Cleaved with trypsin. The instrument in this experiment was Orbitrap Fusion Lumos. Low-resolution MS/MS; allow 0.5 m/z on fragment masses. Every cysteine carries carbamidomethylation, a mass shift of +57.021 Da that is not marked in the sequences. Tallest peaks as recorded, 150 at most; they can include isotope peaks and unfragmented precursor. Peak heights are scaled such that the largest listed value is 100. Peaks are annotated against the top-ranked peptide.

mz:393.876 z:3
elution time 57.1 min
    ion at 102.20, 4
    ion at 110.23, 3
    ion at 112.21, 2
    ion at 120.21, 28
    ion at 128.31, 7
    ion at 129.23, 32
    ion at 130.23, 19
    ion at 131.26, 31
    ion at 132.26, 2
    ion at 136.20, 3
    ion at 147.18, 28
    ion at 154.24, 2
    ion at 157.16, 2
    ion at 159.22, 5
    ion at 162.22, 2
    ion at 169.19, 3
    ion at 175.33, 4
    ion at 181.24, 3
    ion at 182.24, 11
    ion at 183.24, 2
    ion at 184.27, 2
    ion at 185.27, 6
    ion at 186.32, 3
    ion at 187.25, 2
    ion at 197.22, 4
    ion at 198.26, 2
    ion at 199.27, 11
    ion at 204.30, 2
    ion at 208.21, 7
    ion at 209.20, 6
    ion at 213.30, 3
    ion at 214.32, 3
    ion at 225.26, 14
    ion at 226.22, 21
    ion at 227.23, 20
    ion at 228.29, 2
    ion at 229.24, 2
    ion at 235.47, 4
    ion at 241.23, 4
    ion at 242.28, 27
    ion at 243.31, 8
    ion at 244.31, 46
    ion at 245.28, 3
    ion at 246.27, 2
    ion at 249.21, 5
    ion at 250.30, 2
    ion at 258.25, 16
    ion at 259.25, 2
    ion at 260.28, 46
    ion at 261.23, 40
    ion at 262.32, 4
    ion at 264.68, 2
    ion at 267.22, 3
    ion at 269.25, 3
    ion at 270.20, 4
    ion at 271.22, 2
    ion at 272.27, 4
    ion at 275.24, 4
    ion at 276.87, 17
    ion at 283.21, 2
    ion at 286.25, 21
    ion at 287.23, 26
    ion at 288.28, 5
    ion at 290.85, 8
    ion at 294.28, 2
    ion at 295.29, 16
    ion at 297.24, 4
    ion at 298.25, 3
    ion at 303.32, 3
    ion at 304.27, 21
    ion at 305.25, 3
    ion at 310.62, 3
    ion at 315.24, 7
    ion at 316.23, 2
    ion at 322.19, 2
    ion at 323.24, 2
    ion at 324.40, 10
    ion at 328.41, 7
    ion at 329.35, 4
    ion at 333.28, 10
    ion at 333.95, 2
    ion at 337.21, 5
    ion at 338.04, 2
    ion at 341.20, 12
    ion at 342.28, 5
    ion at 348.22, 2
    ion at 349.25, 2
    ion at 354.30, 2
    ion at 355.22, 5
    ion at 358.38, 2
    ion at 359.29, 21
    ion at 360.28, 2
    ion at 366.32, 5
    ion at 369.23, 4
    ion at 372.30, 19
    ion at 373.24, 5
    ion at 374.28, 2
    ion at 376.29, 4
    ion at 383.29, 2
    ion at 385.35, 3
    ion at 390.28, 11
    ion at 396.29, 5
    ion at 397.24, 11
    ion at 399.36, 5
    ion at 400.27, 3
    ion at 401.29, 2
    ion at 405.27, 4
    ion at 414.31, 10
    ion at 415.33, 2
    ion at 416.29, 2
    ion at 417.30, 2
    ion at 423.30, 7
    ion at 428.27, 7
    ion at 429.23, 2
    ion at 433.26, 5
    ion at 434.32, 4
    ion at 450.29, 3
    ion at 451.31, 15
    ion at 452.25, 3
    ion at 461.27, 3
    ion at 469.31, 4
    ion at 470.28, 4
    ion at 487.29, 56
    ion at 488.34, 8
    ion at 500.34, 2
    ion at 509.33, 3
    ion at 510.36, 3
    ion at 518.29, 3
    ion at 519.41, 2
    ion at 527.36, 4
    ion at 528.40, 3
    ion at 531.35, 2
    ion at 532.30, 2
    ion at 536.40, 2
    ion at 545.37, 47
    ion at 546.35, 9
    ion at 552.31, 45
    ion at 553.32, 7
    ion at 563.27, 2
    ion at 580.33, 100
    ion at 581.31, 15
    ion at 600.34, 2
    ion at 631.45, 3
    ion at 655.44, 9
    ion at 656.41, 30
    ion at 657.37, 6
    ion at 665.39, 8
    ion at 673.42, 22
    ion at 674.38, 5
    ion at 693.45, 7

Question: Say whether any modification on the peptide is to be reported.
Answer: The answer is no.

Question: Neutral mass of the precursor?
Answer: The calculation (m/z − 1.00728) × 3 returns 1178.606 Da.

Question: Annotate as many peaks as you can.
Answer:
b4 580.33
y4 487.29
y4^2 244.31
y2 261.23
y1-H2O 129.23
y2^2 131.26
y1 147.18
immonium F 120.21
b2-NH3 287.23
b2-H2O 286.25
b3^2 226.22
b2 304.27
b3 451.31
b4 M+1 581.31
y3 390.28
y4 M+1 488.34
b4^2 290.85
b5 693.45
b3 M+1 452.25

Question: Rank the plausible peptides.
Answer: FRFELPENK - 99%

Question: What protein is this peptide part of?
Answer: Uncharacterized protein (SPN3US_0080, G5DEH3), residues 17 to 25.

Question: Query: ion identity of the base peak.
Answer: The peak at m/z 580.33 is the ion b4, which here means the first 4 residues (FRFE), charge 1+.

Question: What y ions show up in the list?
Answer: y1, y2, y3 and y4.